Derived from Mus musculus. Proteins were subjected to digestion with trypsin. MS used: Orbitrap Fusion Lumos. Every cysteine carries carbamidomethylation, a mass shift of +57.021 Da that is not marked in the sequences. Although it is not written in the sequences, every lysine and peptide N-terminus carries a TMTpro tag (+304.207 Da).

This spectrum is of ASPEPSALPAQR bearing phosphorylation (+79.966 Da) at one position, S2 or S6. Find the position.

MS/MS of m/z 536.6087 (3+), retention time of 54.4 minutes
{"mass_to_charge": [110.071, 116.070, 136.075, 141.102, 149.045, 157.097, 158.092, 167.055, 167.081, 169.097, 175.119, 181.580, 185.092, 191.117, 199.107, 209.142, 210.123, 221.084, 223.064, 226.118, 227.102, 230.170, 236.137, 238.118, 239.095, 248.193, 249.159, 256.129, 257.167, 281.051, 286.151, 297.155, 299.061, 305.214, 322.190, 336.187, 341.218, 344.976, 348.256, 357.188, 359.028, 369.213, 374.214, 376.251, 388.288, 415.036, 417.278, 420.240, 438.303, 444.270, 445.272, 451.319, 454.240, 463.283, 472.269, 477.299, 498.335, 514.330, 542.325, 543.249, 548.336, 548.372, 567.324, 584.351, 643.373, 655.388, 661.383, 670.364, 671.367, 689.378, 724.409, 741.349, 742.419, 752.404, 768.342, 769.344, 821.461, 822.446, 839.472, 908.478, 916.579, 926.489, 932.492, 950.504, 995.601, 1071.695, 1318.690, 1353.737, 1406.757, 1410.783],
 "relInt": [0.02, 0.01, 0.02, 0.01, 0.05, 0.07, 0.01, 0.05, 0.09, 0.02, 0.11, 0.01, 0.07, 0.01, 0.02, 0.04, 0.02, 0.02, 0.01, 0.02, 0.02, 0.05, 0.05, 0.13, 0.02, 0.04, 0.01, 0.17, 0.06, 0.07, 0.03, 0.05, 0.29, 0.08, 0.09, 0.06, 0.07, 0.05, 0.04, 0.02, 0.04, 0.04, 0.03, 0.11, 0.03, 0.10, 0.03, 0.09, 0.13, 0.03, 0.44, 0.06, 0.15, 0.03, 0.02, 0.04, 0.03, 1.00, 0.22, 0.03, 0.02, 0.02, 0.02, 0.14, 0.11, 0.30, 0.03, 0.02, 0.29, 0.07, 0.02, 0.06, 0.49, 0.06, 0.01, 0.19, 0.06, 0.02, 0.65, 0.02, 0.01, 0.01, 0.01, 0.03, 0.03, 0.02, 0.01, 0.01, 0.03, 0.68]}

The position is S2, as in AS(+79.97)PEPSALPAQR. Evidence: y7 at 742.419, b4 at 769.344 and y8 at 839.472. Fits S2. Does not fit S6.

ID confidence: secure, 99%
Peak labels:
- 141.102: int. PA-CO
- 157.097: int. PS-CO
- 158.092: y1-NH3
- 167.081: int. PS-H2O
- 169.097: int. PA
- 175.119: y1
- 185.092: int. PS
- 199.107: int. PE-CO
- 227.102: int. PE
- 236.137: y4^2
- 238.118: int. PSA-H2O
- 256.129: int. PSA
- 286.151: y2-NH3
- 297.155: int. PAQ
- 305.214: intact tag
- 348.256: a1
- 357.188: y3-NH3
- 369.213: int. PSAL
- 374.214: y3
- 376.251: b1
- 420.240: y8^2
- 445.272: b2-H3PO4
- 454.240: y4-NH3
- 542.325: b3-H3PO4
- 543.249: b2
- 567.324: y5-NH3
- 584.351: y5
- 655.388: y6
- 671.367: b4-H3PO4
- 724.409: y7-H2O
- 741.349: a4
- 742.419: y7
- 769.344: b4
- 821.461: y8-H2O
- 822.446: y8-NH3
- 839.472: y8
- 926.489: b7-H3PO4
- 950.504: y9-H2O